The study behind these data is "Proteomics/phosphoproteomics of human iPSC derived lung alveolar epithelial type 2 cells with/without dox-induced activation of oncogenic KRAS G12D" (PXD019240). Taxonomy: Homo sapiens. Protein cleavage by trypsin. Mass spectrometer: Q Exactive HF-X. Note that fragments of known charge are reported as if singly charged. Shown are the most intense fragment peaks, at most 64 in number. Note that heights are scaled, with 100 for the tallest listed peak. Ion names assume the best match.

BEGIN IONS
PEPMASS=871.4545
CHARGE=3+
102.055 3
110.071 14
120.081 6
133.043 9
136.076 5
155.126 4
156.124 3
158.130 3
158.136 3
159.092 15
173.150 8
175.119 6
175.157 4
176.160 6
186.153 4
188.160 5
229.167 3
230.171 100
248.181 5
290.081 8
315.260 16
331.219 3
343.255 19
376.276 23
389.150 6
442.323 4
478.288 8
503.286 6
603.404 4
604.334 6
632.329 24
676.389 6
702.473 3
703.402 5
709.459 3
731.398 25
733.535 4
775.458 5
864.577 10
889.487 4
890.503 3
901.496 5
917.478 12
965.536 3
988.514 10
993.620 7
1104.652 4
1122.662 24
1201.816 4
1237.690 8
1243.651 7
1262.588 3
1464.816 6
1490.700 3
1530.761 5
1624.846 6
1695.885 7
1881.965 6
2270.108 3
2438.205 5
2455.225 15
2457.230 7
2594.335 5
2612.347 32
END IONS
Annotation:
- y1 +K(+229.16), 376.276
- y2 +K(+229.16), 733.535
- y3 +M, 864.577
- y4 +E, 993.620
- y5 +E, 1122.662
- y6 +D, 1237.690
- y8 +NL, 1464.816
- y9 +C(+57.02), 1624.846
- y10 +A, 1695.885
- y11 +W, 1881.965
- y14 +C(+57.02)EV, 2270.108
- b1 +(+229.16)-I, 343.255
- b2 +C(+57.02), 503.286
- b3 +E, 632.329
- b4 +V, 731.398
- b5 +W, 917.478
- b6 +A, 988.514
- b8 +C(+57.02)N, 1262.588
- b10 +LD, 1490.700
- y5-H2O, 1104.652
- a1, 315.260
- a3, 604.334
- a4, 703.402
- a5, 889.487
- precursor, 2612.347
- C(+57.02)E internal, 290.081
- C(+57.02)EV internal, 389.150
- imm(E), 102.055
- imm(C(cam)), 133.043
- imm(W), 159.092
- cleaved tag, 230.171
Sequence: (+229.16)-IC(+57.02)EVWAC(+57.02)NLDEEMK(+229.16)K(+229.16)
Probability correct: 0.99
Mods: a TMT 6/10/11-plex tag on the N-terminus, carbamidomethylation on C2, carbamidomethylation on C7, a TMT 6/10/11-plex tag on K14 and a TMT 6/10/11-plex tag on K15; Formula: C105[13C]12H189N24[15N]3O33S3; Calculated mass: 2611.3417 Da; Bonds covered: 14 of 14; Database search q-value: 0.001; Measured neutral mass: 2611.342 Da